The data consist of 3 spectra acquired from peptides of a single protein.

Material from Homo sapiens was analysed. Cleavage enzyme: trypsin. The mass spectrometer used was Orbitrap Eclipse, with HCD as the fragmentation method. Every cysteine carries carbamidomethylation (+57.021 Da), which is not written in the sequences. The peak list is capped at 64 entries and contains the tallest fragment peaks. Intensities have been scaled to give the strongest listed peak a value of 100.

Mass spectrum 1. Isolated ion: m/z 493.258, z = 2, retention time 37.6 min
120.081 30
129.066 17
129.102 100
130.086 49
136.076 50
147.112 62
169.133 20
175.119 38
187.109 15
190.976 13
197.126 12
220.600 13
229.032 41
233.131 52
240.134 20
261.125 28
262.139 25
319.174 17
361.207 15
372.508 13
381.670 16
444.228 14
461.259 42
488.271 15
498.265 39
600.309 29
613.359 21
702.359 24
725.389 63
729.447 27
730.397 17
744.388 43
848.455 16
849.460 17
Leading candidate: M(+15.99)LNIHVDK, probability 99%
Fragment annotation: 147.11 y_1 | 262.14 y_2 | 361.21 y_3 | 498.27 y_4 | 725.39 y_6 | 261.13 b_2 | 129.10 y_1-18 | 130.09 y_1-17 | 197.13 b_2-64 | 233.13 a_2 | 461.26 precursor-64^2

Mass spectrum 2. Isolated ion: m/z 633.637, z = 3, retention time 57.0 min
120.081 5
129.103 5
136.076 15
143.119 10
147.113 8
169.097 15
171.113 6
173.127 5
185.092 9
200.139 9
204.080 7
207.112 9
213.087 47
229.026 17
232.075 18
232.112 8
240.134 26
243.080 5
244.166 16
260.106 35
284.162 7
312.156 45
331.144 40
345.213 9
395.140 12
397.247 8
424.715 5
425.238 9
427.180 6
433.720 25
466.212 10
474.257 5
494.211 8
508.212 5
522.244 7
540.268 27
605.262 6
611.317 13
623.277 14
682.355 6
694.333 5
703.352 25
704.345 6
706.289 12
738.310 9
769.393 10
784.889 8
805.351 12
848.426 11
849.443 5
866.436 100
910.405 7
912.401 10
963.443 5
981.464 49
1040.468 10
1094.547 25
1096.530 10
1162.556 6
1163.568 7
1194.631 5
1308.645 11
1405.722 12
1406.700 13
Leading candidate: VCAYPDVIDPSAHETPK, probability 99%
Fragment annotation: 147.11 y_1 | 244.17 y_2 | 345.21 y_3 | 474.26 y_4 | 611.32 y_5 | 682.36 y_6 | 769.39 y_7 | 866.44 y_8 | 433.72 y_8^2 | 981.46 y_9 | 1094.55 y_10 | 1308.65 y_12 | 703.35 y_13^2 | 784.89 y_14^2 | 260.11 b_2 | 331.14 b_3 | 494.21 b_4 | 706.29 b_6 | 805.35 b_7 | 129.10 y_1-18 | 848.43 y_8-18 | 424.72 y_8-18^2 | 963.44 y_9-18 | 232.11 a_2 | 466.21 a_4 | 185.09 internal PS | 204.08 internal CA-28 | 213.09 internal PD | 232.08 internal CA | 312.16 internal PDV | 395.14 internal CAY | 425.24 internal PDVI | 540.27 internal PDVID | 623.28 internal PSAHET | 136.08 imm Y

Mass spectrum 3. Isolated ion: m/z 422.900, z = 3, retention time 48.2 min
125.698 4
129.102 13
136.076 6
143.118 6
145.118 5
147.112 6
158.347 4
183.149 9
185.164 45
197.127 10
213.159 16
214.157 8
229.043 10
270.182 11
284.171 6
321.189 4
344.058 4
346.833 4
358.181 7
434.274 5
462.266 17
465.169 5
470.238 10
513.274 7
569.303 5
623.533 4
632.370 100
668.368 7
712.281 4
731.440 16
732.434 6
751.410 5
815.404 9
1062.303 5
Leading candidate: QLPIM(+15.99)VVGEHK, probability 99%
Fragment annotation: 147.11 y_1 | 284.17 y_2 | 470.24 y_4 | 569.30 y_5 | 668.37 y_6 | 815.40 y_7 | 513.27 y_9^2 | 129.10 y_1-18 | 751.41 y_7-64 | 321.19 b_3-18 | 434.27 b_4-18 | 214.16 a_2

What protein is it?
WD repeat-containing protein 47 (WDR47, O94967).

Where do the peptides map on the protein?
MLNIHVDK (264-271), VCAYPDVIDPSAHETPK (632-648), QLPIMVVGEHK (878-888).

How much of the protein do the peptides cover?
36 of its 919 residues (4%).